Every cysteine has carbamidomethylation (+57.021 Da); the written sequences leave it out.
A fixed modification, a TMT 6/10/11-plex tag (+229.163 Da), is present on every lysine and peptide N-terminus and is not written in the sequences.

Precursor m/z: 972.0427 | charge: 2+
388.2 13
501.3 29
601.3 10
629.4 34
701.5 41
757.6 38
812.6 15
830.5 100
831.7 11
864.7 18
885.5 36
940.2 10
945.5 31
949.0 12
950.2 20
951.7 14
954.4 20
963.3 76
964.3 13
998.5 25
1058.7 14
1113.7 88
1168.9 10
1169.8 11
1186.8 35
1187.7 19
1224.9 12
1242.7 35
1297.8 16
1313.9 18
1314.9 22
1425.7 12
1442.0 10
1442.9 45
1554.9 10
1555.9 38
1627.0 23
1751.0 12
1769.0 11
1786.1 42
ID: SALQQQLDEAQITLR
Estimated probability: 99%
Chemical formula: C80[13C]4H144N23[15N]O28
Monoisotopic mass: 1942.0686 Da
Share of listed intensity explained: 83%
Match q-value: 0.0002
Organism: Paratrimastix pyriformis
Neutral mass: 1942.071 Da
Order not fixed by the main ion series: T13-L14
Explained peaks: 830.5 -> y7; 1113.7 -> b8; 963.3 -> precursor-H2O 2+; 1442.9 -> y12; 701.5 -> y6; 1555.9 -> y13; 757.6 -> b5; 885.5 -> b6; 1242.7 -> b9; 1186.8 -> y10; 629.4 -> b4; 945.5 -> y8; 501.3 -> b3; 998.5 -> b7; 1627.0 -> y14; 1314.9 -> y11; 1187.7 -> y10 M+1; 1313.9 -> b10; 1297.8 -> y11-NH3; 812.6 -> y7-H2O; 1058.7 -> y9; 388.2 -> b2; 1425.7 -> y12-NH3; 1751.0 -> b14-H2O; 831.7 -> y7 M+1; 1769.0 -> b14; 1554.9 -> b12; 601.3 -> a4; 1442.0 -> b11

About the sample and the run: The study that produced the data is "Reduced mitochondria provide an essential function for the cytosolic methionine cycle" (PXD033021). The sample comes from Paratrimastix pyriformis. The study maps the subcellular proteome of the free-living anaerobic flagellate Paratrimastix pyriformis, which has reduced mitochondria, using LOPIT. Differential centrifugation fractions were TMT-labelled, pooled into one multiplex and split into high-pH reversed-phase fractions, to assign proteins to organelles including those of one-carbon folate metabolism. The sample: material: cells; tmt channels: differential centrifugation subcellular fractions (LOPIT). Protease for the digest: trypsin. Spectra were acquired by CID fragmentation; the instrument was Orbitrap Fusion. MS2 resolution: low (0.5 m/z tolerance).